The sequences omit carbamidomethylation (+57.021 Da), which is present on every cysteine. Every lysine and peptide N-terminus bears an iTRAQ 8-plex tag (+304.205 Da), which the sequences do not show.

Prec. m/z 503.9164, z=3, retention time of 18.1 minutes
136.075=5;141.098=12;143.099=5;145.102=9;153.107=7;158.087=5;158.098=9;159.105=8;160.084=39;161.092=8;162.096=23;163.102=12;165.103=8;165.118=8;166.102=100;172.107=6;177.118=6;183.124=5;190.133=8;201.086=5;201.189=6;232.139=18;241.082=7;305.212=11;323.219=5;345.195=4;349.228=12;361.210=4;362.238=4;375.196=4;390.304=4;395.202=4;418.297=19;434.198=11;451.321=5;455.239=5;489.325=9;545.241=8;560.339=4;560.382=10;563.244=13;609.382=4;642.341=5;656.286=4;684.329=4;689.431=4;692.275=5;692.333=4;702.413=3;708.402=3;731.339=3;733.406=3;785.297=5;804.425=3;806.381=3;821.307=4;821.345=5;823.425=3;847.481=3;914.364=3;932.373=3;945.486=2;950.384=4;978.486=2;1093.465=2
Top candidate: IAAEEEESDGR, 99%
Modifications: only the fixed ones
Elemental formula: C54[13C]7H100N17[15N]O26
Monoisotopic mass: 1508.7261 Da
Intensity explained: 21%
Backbone bonds with an ion: 7 of 10
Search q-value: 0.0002
Protein match: Autophagy related 2B (ATG2B, A0ABI7Y856)
Species: Felis catus
Residues the ladder does not order: S8-D9, G10-R11
Ions assigned: 232.139 y2, 305.212 intact tag, 390.304 a1, 418.297 b1, 434.198 y4, 489.325 b2, 545.241 y5-H2O, 560.382 b3, 563.244 y5, 692.275 y6, 932.373 y8-H2O, 950.384 y8

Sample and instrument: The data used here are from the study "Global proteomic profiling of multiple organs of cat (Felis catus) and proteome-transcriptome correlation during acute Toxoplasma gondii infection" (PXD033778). Sample from Felis catus. Experimental condition: time: 7 days post-infection. Proteins were cut into peptides with trypsin. The mass spectrometer used for acquisition was TripleTOF 5600.